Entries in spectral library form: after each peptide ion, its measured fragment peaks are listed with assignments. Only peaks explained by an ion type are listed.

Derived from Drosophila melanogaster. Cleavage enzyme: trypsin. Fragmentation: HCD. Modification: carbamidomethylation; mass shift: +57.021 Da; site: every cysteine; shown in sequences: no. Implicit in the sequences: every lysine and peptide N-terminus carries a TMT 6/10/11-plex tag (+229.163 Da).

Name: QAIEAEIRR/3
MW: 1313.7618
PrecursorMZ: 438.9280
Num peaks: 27
112.087 26 imm(R-NH3)
157.109 6 y1-H2O
158.093 17 y1-NH3
173.092 6 int EA-CO
175.119 100 y1
201.087 5 int EA
222.656 33 y3(2+)
230.170 41 intact tag
314.194 7 y2-NH3
322.696 23 y5(2+)
330.234 9 a1
358.229 51 b1
401.272 10 a2
427.278 12 y3-NH3
429.267 69 b2
479.279 8 y8(2+)
514.356 7 a3
542.351 21 b3
556.322 8 y4-NH3
627.358 16 y5-NH3
644.384 5 y5
671.394 21 b4
742.430 6 b5
756.401 16 y6-NH3
773.428 7 y6
871.473 6 b6
940.524 8 y8-NH3
Assignment confidence: 0.99

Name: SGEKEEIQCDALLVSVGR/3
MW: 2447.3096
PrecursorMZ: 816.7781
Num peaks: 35
112.087 12 imm(R-NH3)
158.093 16 y1-NH3
175.119 57 y1
215.114 19 y2-NH3
230.170 99 intact tag
232.141 17 y2
317.203 12 b1
331.209 15 y3
347.102 15 int CDA
418.241 39 y4
430.766 11 b4(2+)
495.288 33 b5(2+)
503.268 15 b3
517.310 33 y5
559.810 100 b6(2+)
616.353 34 b7(2+)
630.395 33 y6
680.381 39 b8(2+)
743.478 18 y7
809.401 11 b10-NH3(2+)
811.110 23 precursor-NH3(3+)
814.516 89 y8
853.429 60 b11(2+)
853.930 99 b11(2+)+i
909.972 36 b12(2+)
910.473 51 b12(2+)+i
929.544 26 y9
1089.574 38 y10
1118.615 12 b6
1200.610 11 y11-NH3
1217.633 27 y11
1218.637 28 y11+i
1330.717 21 y12
1459.769 11 y13
1460.771 16 y13+i
Assignment confidence: 0.99

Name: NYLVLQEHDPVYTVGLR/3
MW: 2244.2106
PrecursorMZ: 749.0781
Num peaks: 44
110.072 64 imm(H)
136.076 24 imm(Y)
158.093 5 y1-NH3
169.134 8 int PV-CO
175.119 19 y1
197.129 8 int PV
201.124 3 int TV
213.088 3 int DP
225.098 3 int HD-CO
230.170 20 intact tag
242.150 4 int LQ
249.099 5 int EH-H2O
253.094 17 int HD
258.109 3 int QE
258.145 3 int TVG
267.109 4 int EH
328.199 4 y3-NH3
344.214 9 b1
345.226 4 y3
360.192 4 int PVY
364.126 3 int EHD-H2O
382.136 5 int EHD
444.295 3 y4
461.240 5 int PVYT
479.283 7 a2
507.278 31 b2
545.342 7 y5
592.368 5 a3
620.362 54 b3
671.355 9 b9(2+)
691.436 5 a4
708.405 11 y6
719.431 65 b4
807.474 5 y7
832.515 29 b5
886.514 4 y8-H2O
904.527 100 y8
932.578 3 a6
960.574 12 b6
1019.554 12 y9
1061.624 3 a7
1089.617 12 b7
1156.615 6 y10
1285.656 4 y11
Assignment confidence: 0.99

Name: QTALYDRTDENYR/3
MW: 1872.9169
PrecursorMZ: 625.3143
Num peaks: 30
112.087 24 imm(R-NH3)
136.076 97 imm(Y)
158.093 26 y1-NH3
175.119 100 y1
217.082 6 int TD
230.170 66 intact tag
321.156 6 y2-NH3
330.235 9 a1
338.183 12 y2
358.229 20 b1
435.199 7 y3-NH3
452.226 11 y3
459.277 25 b2
468.713 7 y7-NH3(2+)
477.226 22 y7(2+)
502.321 8 a3
530.315 47 b3
581.268 32 y4
643.399 27 b4
647.336 30 b9(2+)
696.295 12 y5
711.857 8 b10(2+)
758.858 6 y12(2+)
768.878 16 b11(2+)
797.344 26 y6
921.489 8 b6
936.422 10 y7-NH3
1051.445 10 y8-NH3
1214.509 13 y9-NH3
1327.591 6 y10-NH3
Assignment confidence: 0.99